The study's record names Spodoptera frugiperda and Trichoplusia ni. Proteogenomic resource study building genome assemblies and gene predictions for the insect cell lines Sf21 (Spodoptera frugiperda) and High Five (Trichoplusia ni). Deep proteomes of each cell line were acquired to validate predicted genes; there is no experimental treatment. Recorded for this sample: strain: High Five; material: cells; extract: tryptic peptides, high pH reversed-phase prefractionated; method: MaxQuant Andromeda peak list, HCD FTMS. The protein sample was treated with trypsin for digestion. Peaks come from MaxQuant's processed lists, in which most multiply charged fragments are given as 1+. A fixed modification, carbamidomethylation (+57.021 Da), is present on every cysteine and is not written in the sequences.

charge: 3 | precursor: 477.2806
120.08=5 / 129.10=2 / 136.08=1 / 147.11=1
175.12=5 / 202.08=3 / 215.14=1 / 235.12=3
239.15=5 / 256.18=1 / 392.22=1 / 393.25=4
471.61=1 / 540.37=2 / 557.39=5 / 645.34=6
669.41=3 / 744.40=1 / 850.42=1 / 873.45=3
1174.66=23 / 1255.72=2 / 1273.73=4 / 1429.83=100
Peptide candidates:
* VRPYEVELIRR - 0.99
Theoretical neutral mass: 1428.8201 Da | Precursor mass error: -0.1 ppm | Matched intensity: 88% | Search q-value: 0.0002 | Residues whose order the peaks leave open: V1-R2, P3-E5, L8-R10
Matched peaks:
| m/z | ion |
|---|---|
| 175.12 | y1+ +R |
| 557.39 | y4+ +LIR |
| 393.25 | y6++ +VE |
| 1174.66 | y9+ +PYE |
| 392.22 | y9+++ |
| 256.18 | b2+ +VR |
| 645.34 | b5+ +PYE |
| 744.40 | b6+ +V |
| 873.45 | b7+ +E |
| 1255.72 | b10+ +LIR |
| 540.37 | y4-NH3+ |
| 669.41 | y5-NH3+ |
| 239.15 | b2-NH3+ |
| 1429.83 | p+ |
| 136.08 | imm(Y) |